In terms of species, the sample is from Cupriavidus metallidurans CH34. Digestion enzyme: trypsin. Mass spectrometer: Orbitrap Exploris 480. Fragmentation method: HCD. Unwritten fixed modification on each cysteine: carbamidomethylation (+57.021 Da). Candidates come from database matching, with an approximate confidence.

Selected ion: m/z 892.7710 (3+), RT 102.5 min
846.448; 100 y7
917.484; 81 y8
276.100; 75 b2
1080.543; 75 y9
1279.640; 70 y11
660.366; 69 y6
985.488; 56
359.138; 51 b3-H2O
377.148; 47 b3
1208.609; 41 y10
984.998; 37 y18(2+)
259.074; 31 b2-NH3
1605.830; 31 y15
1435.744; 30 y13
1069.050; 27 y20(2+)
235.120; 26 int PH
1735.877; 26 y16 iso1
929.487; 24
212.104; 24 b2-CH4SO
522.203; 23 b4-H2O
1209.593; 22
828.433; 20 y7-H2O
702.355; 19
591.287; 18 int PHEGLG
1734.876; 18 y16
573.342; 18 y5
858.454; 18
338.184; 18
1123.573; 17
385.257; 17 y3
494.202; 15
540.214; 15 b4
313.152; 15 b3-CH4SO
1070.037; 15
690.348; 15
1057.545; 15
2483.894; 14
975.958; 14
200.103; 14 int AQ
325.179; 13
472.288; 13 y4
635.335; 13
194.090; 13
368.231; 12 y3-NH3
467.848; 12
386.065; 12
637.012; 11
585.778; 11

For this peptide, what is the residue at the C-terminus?
R (arginine).

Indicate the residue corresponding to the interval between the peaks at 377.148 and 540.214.
A residue mass of 163.063, that of tyrosine (Y), matches the observed gap of 163.066.

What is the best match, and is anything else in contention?
M(+15.99)QTYPAPHEGLGVAQYAWSTSPLR
Reliability: firm

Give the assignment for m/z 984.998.
m/z: 984.998 | Ion: y18(2+) | Description: the last 18 residues (PHEGLGVAQYAWSTSPLR), charge 2+